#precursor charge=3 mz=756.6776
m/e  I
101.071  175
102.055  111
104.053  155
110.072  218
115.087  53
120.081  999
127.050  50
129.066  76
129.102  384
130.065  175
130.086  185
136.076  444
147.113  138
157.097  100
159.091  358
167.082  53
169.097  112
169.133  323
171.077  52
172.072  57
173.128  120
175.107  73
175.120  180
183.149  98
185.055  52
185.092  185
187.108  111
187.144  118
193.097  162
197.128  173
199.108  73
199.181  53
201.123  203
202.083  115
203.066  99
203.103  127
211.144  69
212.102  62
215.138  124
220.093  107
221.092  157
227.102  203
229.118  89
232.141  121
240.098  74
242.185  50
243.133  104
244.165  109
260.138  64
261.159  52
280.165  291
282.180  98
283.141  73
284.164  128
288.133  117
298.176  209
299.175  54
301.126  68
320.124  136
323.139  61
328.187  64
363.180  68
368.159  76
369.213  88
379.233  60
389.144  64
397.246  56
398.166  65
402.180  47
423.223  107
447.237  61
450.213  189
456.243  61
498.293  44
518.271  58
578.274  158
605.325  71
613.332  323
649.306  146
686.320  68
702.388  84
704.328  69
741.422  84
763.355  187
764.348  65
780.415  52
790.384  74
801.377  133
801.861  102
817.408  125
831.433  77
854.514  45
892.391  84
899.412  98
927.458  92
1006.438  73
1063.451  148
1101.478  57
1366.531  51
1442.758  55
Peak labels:
ion	m/z
y1 +R	175.120
y2 +G	232.141
y3 +M	363.180
y4 +S	450.213
y5 +Q	578.274
y6 +A	649.306
y7 +N	763.355
y8 +E	892.391
y9 +N	1006.438
y10 +G	1063.451
y13 +GDM	1366.531
int. PSL-H2O	280.165
int. PSL	298.176
int. FGD	320.124
int. PSLA	369.213
Imm-Q	101.071
Imm-E	102.055
Imm-M	104.053
Imm-F	120.081
Imm-W	159.091
Best candidate: WSPSLAIFGDMGNENAQSMGR [near certain]
Modified residues: none | Molecular formula: C96H146N28O32S2 | Monoisotopic mass: 2267.0099 Da | Precursor mass error: +0.5 ppm | Matched intensity: 32% | Protein: Purple acid phosphatase (Dmel\CG1637, Q9VZ58) | Precursor neutral mass: 2267.011 Da | Order not shown by the fragments: W1-F8, G9-M11

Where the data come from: Sample: Drosophila melanogaster. Protease: trypsin. Instrument: Q Exactive, HCD.